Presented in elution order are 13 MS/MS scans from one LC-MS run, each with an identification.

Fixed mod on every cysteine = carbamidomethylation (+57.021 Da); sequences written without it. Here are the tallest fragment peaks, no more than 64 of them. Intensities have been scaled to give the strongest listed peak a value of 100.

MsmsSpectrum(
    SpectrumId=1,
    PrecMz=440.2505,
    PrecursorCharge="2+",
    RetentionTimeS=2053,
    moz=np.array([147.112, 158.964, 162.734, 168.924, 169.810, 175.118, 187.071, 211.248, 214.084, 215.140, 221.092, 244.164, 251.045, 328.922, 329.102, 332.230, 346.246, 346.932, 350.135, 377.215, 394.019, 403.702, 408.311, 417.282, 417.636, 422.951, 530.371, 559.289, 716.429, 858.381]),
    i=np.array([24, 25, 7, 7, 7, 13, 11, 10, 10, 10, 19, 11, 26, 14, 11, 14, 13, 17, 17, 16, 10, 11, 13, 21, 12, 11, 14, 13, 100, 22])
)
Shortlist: {"YGEIAAKK": "firm, 99%"}
Modified residues: none
Matched intensity: 43%
Protein: Hemerythrin-like domain-containing protein (B9G79_01835, A0A1Z3N4Q9)
Assignments: 147.112 = y_1; 187.071 = internal-GE; 221.092 = b_2; 346.246 = y_3; 350.135 = b_3; 417.282 = y_4; 530.371 = y_5; 716.429 = y_7

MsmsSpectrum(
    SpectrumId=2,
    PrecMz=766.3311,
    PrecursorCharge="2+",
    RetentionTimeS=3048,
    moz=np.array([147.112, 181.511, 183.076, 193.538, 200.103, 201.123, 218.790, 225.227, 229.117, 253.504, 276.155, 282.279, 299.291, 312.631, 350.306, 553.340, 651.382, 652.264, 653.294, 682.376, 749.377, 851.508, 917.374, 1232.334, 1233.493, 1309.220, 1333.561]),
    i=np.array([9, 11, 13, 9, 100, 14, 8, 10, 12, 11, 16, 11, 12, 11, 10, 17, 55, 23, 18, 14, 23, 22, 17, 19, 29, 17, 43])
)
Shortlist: {"AQVTDTTYTCDEK": "good, 90%"}
Modified residues: only the fixed ones
Matched intensity: 34%
Protein: Uncharacterized protein (Bd0524, Q6MQE6)
Assignments: 147.112 = y_1; 183.076 = b_2-NH3; 200.103 = b_2; 276.155 = y_2; 652.264 = y_5; 1233.493 = y_10

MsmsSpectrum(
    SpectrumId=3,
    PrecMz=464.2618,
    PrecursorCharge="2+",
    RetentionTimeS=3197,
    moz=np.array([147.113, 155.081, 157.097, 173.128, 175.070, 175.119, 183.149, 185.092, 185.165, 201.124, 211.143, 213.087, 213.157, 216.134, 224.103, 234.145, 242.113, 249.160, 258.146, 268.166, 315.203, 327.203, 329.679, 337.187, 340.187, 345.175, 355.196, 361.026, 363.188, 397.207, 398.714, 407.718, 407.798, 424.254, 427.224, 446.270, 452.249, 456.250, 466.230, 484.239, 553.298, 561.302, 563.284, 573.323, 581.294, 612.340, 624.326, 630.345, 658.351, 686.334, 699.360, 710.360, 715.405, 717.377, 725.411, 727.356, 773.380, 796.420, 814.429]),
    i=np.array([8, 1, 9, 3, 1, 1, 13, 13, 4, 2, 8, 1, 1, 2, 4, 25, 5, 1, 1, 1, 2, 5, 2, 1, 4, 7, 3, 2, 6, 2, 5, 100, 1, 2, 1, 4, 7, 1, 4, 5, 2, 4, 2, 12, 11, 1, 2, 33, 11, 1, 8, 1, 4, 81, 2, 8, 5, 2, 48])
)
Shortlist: {"IPSGPIESK": "firm, 99%"}
Modified residues: none
Matched intensity: 83%
Protein: succinate dehydrogenase (sdhA, Q6MRQ0)
Assignments: 147.113 = y_1; 155.081 = internal-GP; 183.149 = a_2; 185.092 = internal-PS; 211.143 = b_2; 216.134 = y_2-H2O; 224.103 = internal-PSG-H2O; 234.145 = y_2; 242.113 = internal-PSG; 268.166 = internal-GPI; 327.203 = a_4; 337.187 = b_4-H2O; 340.187 = internal-PIE; 345.175 = y_3-H2O; 355.196 = b_4; 363.188 = y_3; 397.207 = internal-GPIE; 398.714 = y_8-H2O²⁺; 407.718 = y_8²⁺; 424.254 = a_5; 452.249 = b_5; 573.323 = y_5; 581.294 = internal-PSGPIE; 612.340 = y_6-H2O; 630.345 = y_6; 699.360 = y_7-H2O; 717.377 = y_7; 796.420 = y_8-H2O; 814.429 = y_8
Likely also present: GVDPDGTLR (2+, m/z 465.24): 157.097 = b_2; 175.119 = y_1; 446.270 = y_4; 561.302 = y_5; 658.351 = y_6; 773.380 = y_7

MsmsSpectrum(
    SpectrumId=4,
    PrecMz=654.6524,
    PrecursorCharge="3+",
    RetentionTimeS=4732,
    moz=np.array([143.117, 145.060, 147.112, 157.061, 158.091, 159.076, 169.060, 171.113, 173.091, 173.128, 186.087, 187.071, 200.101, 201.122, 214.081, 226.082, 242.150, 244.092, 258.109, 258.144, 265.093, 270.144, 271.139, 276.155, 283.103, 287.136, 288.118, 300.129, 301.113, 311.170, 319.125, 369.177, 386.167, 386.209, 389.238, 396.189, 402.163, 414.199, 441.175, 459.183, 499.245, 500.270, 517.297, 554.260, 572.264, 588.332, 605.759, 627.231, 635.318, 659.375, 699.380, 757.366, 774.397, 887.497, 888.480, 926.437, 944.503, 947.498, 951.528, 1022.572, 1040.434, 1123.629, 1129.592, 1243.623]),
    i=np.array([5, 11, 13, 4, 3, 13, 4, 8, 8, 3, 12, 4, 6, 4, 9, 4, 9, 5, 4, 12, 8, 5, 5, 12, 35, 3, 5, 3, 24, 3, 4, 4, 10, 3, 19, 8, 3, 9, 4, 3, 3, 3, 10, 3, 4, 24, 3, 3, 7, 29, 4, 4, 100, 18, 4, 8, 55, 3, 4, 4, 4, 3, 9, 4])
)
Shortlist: {"GSSSISAENGQGIDAAQLEK": "firm, 99%"}
Modified residues: none
Matched intensity: 76%
Protein: Uncharacterized protein (Bd2687, Q6MJT1)
Assignments: 143.117 = internal-GI-CO; 145.060 = b_2; 147.112 = y_1; 158.091 = internal-GQ-CO; 159.076 = internal-SA; 171.113 = internal-GI; 173.128 = internal-SI-CO; 186.087 = internal-GQ; 187.071 = internal-DA; 200.101 = internal-AQ; 201.122 = internal-SI; 214.081 = b_3-H2O; 226.082 = internal-EN-H2O; 242.150 = internal-QL; 244.092 = internal-EN; 258.109 = internal-DAA; 258.144 = y_2-H2O; 271.139 = internal-AAQ; 276.155 = y_2; 288.118 = internal-SAE; 300.129 = internal-NGQ; 301.113 = b_4-H2O; 319.125 = b_4; 386.167 = internal-DAAQ; 389.238 = y_3; 402.163 = internal-SAEN; 414.199 = b_5-H2O; 500.270 = y_4-NH3; 517.297 = y_4; 572.264 = b_7-H2O; 588.332 = y_5; 659.375 = y_6; 757.366 = y_7-NH3; 774.397 = y_7; 887.497 = y_8; 944.503 = y_9; 1129.592 = y_11; 1243.623 = y_12

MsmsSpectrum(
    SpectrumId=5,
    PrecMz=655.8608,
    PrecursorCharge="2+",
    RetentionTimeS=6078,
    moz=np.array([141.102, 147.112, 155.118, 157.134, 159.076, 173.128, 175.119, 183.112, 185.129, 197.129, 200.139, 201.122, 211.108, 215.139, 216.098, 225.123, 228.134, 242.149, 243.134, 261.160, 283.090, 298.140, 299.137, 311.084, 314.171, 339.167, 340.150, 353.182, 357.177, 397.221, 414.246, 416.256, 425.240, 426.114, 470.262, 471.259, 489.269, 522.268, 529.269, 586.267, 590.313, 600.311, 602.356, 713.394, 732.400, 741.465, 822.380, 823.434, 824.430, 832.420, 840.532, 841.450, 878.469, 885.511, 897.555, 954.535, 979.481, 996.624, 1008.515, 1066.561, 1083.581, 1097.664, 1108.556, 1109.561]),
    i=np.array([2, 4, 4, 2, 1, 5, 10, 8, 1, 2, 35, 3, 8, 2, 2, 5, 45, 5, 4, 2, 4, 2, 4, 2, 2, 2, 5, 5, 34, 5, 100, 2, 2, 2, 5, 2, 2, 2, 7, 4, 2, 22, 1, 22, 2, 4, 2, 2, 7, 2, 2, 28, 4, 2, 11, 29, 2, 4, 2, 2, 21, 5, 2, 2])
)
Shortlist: {"NLELQLADPAAR": "good, 90%"}
Modified residues: none
Matched intensity: 78%
Protein: Cys/Met metabolism lyase (PLP-dependent) (Bd1386, Q6MN74)
Assignments: 157.134 = internal-LA-CO; 175.119 = y_1; 185.129 = internal-LA; 200.139 = a_2; 211.108 = b_2-NH3; 215.139 = internal-LE-CO; 225.123 = internal-LE-H2O; 228.134 = b_2; 242.149 = internal-LQ; 243.134 = internal-LE; 339.167 = b_3-H2O; 340.150 = b_3-NH3; 357.177 = b_3; 397.221 = y_4-NH3; 414.246 = y_4; 470.262 = b_4; 529.269 = y_5; 600.311 = y_6; 713.394 = y_7; 823.434 = y_8-H2O; 824.430 = y_8-NH3; 841.450 = y_8; 954.535 = y_9; 1066.561 = y_10-NH3; 1083.581 = y_10

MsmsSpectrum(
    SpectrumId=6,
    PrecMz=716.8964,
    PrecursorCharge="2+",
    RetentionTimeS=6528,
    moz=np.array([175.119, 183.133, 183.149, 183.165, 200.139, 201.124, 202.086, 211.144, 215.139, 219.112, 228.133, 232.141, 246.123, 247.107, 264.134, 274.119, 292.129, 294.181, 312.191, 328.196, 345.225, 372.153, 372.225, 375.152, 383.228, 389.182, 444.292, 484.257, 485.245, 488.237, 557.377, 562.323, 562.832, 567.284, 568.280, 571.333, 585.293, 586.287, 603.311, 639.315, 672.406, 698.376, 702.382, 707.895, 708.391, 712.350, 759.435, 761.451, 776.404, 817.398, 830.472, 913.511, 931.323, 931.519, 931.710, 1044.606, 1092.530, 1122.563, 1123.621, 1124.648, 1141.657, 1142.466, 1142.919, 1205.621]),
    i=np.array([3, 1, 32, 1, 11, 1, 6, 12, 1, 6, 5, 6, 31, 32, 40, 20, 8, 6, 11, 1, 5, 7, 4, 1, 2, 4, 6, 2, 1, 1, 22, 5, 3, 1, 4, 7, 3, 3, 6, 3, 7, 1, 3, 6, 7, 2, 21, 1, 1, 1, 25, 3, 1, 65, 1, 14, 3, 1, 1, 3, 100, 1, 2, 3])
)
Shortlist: {"QYPITASDIVIGR": "firm, 99%"}
Modified residues: none
Matched intensity: 76%
Protein: diguanylate cyclase (B9G79_14755, A0A1Z3NB86)
Assignments: 175.119 = y_1; 183.149 = internal-PI-CO; 211.144 = internal-PI; 215.139 = internal-IT; 232.141 = y_2; 264.134 = a_2; 274.119 = b_2-H2O; 292.129 = b_2; 294.181 = internal-PIT-H2O; 312.191 = internal-PIT; 328.196 = y_3-NH3; 345.225 = y_3; 372.153 = b_3-NH3; 375.152 = internal-TASD; 383.228 = internal-PITA; 389.182 = b_3; 444.292 = y_4; 484.257 = b_4-H2O; 557.377 = y_5; 562.323 = y_11-H2O²⁺; 571.333 = y_11²⁺; 586.287 = b_5-NH3; 603.311 = b_5; 672.406 = y_6; 707.895 = prec-H2O²⁺; 708.391 = prec-H2O²⁺+i; 759.435 = y_7; 830.472 = y_8; 913.511 = y_9-H2O; 931.519 = y_9; 1044.606 = y_10; 1141.657 = y_11

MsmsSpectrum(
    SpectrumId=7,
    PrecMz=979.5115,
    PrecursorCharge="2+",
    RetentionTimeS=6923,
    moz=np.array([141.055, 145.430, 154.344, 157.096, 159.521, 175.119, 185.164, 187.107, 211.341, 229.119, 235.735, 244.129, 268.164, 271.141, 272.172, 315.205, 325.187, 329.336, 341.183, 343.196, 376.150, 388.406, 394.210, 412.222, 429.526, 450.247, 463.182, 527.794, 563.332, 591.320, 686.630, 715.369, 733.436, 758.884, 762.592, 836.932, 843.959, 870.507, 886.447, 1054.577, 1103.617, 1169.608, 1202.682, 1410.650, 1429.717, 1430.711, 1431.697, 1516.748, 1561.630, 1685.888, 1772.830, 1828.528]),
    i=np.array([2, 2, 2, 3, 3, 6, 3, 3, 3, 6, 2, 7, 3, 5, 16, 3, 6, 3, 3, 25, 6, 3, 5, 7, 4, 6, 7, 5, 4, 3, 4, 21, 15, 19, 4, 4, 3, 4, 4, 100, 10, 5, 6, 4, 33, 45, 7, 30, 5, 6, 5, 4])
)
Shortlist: {"VSVGVSPYDPSHGLIQFR": "firm, 99%"}
Modified residues: none
Matched intensity: 75%
Protein: Translation initiation factor IF-1 (infA, A0A1Z3NAV5)
Assignments: 157.096 = internal-VG; 175.119 = y_1; 187.107 = b_2; 244.129 = internal-SVG; 268.164 = b_3-H2O; 315.205 = a_4; 325.187 = b_4-H2O; 341.183 = internal-GVSP; 343.196 = b_4; 376.150 = internal-PYD; 450.247 = y_3; 463.182 = internal-SPYD; 527.794 = y_9²⁺; 563.332 = y_4; 715.369 = y_12²⁺; 733.436 = y_6; 758.884 = y_13²⁺; 836.932 = y_15²⁺; 870.507 = y_7; 886.447 = y_16²⁺; 1054.577 = y_9; 1169.608 = y_10; 1429.717 = y_12; 1430.711 = y_12+i; 1516.748 = y_13

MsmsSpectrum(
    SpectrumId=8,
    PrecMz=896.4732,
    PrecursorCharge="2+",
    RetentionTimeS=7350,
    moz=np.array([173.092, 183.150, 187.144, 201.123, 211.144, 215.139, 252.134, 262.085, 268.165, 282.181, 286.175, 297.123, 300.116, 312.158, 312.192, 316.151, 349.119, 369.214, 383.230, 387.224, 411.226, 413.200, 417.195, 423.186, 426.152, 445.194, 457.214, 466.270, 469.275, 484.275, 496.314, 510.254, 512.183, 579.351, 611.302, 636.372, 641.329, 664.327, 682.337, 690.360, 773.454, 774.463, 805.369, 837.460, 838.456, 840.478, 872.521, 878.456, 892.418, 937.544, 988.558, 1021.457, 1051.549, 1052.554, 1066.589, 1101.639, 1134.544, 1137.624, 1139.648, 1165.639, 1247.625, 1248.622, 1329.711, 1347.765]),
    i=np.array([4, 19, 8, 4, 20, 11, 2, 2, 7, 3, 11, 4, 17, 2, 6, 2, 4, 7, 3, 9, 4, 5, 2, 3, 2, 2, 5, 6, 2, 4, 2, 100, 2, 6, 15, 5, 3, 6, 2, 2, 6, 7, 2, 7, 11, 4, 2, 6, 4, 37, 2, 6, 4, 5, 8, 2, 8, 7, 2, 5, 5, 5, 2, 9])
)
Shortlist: {"LSDEPLAEPPLELAAAR": "good, 90%"}
Modified residues: none
Matched intensity: 15%
Protein: Hypothetical metallo hydrolase (Bd2858, Q6MJC3)
Assignments: 201.123 = b_2; 316.151 = b_3; 417.195 = a_4; 445.194 = b_4; 469.275 = y_9²⁺; 937.544 = y_9; 1066.589 = y_10; 1137.624 = y_11; 1347.765 = y_13

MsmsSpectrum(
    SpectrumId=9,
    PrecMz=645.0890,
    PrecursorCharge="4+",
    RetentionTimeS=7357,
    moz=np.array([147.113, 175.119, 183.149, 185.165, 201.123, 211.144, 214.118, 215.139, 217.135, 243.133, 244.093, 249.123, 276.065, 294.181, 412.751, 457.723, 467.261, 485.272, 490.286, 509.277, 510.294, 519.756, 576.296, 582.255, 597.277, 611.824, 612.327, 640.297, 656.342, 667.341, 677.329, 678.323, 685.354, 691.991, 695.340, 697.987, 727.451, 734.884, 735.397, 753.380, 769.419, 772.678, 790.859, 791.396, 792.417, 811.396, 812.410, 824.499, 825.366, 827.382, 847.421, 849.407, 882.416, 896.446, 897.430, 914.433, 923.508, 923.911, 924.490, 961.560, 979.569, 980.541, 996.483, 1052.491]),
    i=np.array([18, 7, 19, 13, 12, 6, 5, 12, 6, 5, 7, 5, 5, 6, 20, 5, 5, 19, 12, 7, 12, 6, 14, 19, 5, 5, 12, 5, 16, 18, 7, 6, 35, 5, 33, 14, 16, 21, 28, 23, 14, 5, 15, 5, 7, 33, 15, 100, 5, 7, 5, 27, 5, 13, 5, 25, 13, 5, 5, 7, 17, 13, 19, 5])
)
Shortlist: {"VHTEDLPGFLVFCTHPPVVTVGR": "firm, 99%"}
Modified residues: only the fixed ones
Matched intensity: 39%
Protein: Octanoyltransferase (lipB, Q6MPS6)
Assignments: 175.119 = y_1; 294.181 = internal-PPV; 412.751 = y_8²⁺; 582.255 = b_5; 611.824 = y_11²⁺; 667.341 = a_6; 677.329 = b_6-H2O; 685.354 = y_12²⁺; 695.340 = b_6; 727.451 = y_7; 734.884 = y_13²⁺; 824.499 = y_8; 849.407 = b_8; 961.560 = y_9; 996.483 = b_9

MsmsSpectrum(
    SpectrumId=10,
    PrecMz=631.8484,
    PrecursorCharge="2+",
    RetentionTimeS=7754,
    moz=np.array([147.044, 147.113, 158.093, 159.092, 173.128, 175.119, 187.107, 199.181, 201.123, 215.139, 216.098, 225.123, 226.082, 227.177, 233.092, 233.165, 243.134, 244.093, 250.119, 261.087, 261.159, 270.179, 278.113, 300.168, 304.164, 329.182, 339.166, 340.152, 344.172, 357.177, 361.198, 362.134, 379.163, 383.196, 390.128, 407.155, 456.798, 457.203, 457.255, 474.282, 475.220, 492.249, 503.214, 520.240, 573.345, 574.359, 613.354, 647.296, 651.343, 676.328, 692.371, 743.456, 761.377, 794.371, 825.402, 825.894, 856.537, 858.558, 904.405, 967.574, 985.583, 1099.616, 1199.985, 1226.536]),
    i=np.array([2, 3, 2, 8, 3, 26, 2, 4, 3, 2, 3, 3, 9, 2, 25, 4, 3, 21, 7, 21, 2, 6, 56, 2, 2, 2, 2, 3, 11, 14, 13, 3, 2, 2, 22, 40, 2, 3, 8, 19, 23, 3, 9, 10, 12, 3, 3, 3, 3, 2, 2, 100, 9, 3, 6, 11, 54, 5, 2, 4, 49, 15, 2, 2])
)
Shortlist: {"YNELLGVLWR": "firm, 99%"}
Modified residues: none
Matched intensity: 80%
Protein: Siderophore biosynthesis protein IucC (B9G79_10995, A0A1Z3N9B7)
Assignments: 158.093 = y_1-NH3; 159.092 = immonium W; 175.119 = y_1; 199.181 = internal-LL-CO; 215.139 = internal-EL-CO; 216.098 = internal-NE-CO; 225.123 = internal-EL-H2O; 226.082 = internal-NE-H2O; 227.177 = internal-LL; 243.134 = internal-EL; 244.093 = internal-NE; 250.119 = a_2; 261.087 = b_2-NH3; 270.179 = internal-LGV; 278.113 = b_2; 300.168 = internal-LW; 339.166 = internal-NEL-H2O; 344.172 = y_2-NH3; 357.177 = internal-NEL; 361.198 = y_2; 379.163 = a_3; 390.128 = b_3-NH3; 407.155 = b_3; 457.255 = y_3-NH3; 474.282 = y_3; 503.214 = b_4-NH3; 520.240 = b_4; 573.345 = y_4; 743.456 = y_6; 856.537 = y_7; 967.574 = y_8-H2O; 985.583 = y_8; 1099.616 = y_9

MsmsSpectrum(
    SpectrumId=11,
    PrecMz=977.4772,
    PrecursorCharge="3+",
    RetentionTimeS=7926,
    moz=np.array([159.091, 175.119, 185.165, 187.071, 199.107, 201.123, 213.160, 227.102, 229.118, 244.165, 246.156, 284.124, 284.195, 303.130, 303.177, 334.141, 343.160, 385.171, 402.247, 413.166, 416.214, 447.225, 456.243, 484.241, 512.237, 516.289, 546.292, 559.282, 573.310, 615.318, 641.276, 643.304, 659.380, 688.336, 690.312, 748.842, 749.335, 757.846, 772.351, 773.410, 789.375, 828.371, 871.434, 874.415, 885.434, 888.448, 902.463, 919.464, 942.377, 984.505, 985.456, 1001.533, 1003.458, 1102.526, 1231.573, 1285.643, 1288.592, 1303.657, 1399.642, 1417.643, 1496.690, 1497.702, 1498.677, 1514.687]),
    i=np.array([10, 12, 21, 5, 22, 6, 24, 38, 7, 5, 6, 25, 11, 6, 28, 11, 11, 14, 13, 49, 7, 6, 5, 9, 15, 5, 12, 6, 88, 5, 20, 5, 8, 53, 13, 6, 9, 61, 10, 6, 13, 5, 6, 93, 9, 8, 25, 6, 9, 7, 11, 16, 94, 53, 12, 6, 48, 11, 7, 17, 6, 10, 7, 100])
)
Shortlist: {"IVAFDLNEVSTGGLPEGEVEWDGNVGAR": "firm, 99%"}
Modified residues: none
Matched intensity: 89%
Protein: Putative arginase (Bd0356, Q6MQV0)
Assignments: 159.091 = immonium W; 175.119 = y_1; 185.165 = a_2; 187.071 = internal-EG; 199.107 = internal-PE-CO; 201.123 = internal-DL-CO; 213.160 = b_2; 227.102 = internal-PE; 229.118 = internal-DL; 246.156 = y_2; 284.124 = internal-PEG; 284.195 = b_3; 303.130 = internal-STGG; 303.177 = y_3; 334.141 = internal-AFD; 343.160 = internal-DLN; 402.247 = y_4; 413.166 = internal-PEGE; 447.225 = internal-AFDL; 456.243 = internal-LNEV; 512.237 = internal-PEGEV; 516.289 = y_5; 546.292 = b_5; 573.310 = y_6; 641.276 = internal-PEGEVE; 659.380 = b_6; 688.336 = y_7; 748.842 = y_14-H2O²⁺; 749.335 = y_14-NH3²⁺; 757.846 = y_14²⁺; 874.415 = y_8; 885.434 = b_8-NH3; 902.463 = b_8; 984.505 = b_9-NH3; 985.456 = y_9-H2O; 1001.533 = b_9; 1003.458 = y_9; 1102.526 = y_10; 1231.573 = y_11; 1285.643 = b_13-H2O; 1288.592 = y_12; 1303.657 = b_13; 1417.643 = y_13; 1496.690 = y_14-H2O; 1497.702 = y_14-H2O+i; 1514.687 = y_14

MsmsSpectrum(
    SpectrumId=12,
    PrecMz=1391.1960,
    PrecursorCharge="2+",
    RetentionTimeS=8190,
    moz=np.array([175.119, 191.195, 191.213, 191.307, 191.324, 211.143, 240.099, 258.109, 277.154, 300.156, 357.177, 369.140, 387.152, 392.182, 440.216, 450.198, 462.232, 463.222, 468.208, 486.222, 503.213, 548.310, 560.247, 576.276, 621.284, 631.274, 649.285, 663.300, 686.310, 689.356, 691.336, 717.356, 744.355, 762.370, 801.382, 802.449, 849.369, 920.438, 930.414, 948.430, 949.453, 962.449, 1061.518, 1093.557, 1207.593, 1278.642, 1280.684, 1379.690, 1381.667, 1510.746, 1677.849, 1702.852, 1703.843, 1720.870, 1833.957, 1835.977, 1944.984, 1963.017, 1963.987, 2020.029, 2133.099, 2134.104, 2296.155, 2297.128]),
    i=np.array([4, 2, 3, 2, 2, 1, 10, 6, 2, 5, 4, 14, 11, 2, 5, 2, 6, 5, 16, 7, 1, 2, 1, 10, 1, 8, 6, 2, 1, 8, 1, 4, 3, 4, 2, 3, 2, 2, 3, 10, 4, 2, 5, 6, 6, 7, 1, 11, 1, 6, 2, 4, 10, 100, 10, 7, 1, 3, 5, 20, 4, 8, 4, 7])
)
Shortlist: {"EQEVYLGEIPLMTANGSFIINGTER": "firm, 99%"}
Modified residues: none
Matched intensity: 85%
Protein: DNA-directed RNA polymerase subunit beta (rpoB, Q6MJ09)
Assignments: 175.119 = y_1; 211.143 = internal-IP; 240.099 = b_2-H2O; 258.109 = b_2; 277.154 = internal-YL; 300.156 = internal-LGE; 357.177 = internal-QEV; 369.140 = b_3-H2O; 387.152 = b_3; 392.182 = internal-EVY; 462.232 = y_4; 463.222 = internal-YLGE; 468.208 = b_4-H2O; 486.222 = b_4; 576.276 = y_5; 631.274 = b_5-H2O; 649.285 = b_5; 689.356 = y_6; 744.355 = b_6-H2O; 762.370 = b_6; 801.382 = b_7-H2O; 802.449 = y_7; 920.438 = a_8; 930.414 = b_8-H2O; 948.430 = b_8; 1061.518 = b_9; 1093.557 = y_10; 1207.593 = y_11; 1278.642 = y_12; 1379.690 = y_13; 1510.746 = y_14; 1702.852 = y_16-H2O; 1703.843 = y_16-NH3; 1720.870 = y_16; 1833.957 = y_17; 1944.984 = y_18-H2O; 1963.017 = y_18; 2020.029 = y_19; 2133.099 = y_20; 2134.104 = y_20+i; 2296.155 = y_21

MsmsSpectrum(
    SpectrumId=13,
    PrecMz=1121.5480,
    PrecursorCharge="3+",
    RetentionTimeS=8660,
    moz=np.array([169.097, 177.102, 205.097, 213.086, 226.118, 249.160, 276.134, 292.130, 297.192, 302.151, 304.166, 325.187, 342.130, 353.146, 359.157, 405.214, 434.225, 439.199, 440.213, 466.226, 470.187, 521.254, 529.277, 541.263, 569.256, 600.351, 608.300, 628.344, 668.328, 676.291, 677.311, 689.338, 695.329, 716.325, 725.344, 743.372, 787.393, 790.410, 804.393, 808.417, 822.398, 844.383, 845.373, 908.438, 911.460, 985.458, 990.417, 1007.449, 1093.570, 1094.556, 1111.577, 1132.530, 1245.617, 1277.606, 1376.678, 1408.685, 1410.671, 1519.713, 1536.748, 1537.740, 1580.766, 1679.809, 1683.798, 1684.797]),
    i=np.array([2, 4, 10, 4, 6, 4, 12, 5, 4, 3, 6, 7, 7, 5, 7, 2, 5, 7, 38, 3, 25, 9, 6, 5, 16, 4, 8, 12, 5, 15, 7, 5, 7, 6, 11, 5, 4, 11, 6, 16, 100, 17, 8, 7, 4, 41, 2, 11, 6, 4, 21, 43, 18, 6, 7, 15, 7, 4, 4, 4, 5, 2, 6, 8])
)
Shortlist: {"GFVPAGVDPASIPDEQVFQYIFYPGFSTADK": "firm, 99%"}
Modified residues: none
Matched intensity: 75%
Protein: histidine kinase (B9G79_02145, A0A1Z3N4Q8)
Assignments: 169.097 = internal-PA; 177.102 = a_2; 205.097 = b_2; 213.086 = internal-DP; 226.118 = internal-PAG; 276.134 = internal-FQ; 292.130 = internal-QY; 302.151 = internal-PGF; 304.166 = b_3; 325.187 = internal-VPAG; 342.130 = internal-PDE; 405.214 = internal-QYI; 434.225 = y_4; 439.199 = internal-FQY; 440.213 = internal-PAGVD; 470.187 = internal-PDEQ; 521.254 = y_5; 529.277 = b_6; 569.256 = internal-PDEQV; 600.351 = a_7; 628.344 = b_7; 668.328 = y_6; 716.325 = internal-PDEQVF; 725.344 = y_7; 743.372 = b_8; 804.393 = y_8-H2O; 822.398 = y_8; 911.460 = b_10; 985.458 = y_9; 1093.570 = b_12-H2O; 1111.577 = b_12; 1132.530 = y_10; 1245.617 = y_11; 1408.685 = y_12; 1519.713 = y_13-NH3; 1536.748 = y_13; 1537.740 = y_13+i; 1580.766 = b_16; 1679.809 = b_17; 1683.798 = y_14; 1684.797 = y_14+i

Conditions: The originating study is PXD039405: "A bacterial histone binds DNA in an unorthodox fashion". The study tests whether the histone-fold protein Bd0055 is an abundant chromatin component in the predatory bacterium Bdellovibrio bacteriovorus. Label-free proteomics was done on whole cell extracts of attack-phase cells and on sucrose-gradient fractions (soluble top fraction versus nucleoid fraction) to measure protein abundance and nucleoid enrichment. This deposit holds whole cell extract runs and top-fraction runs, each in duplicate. Sample conditions: organism: Bdellovibrio bacteriovorus; material: cells; extract: whole cell extract; method: Q Exactive, HCD, 120 min gradient. Digested with trypsin. Fragmented by HCD.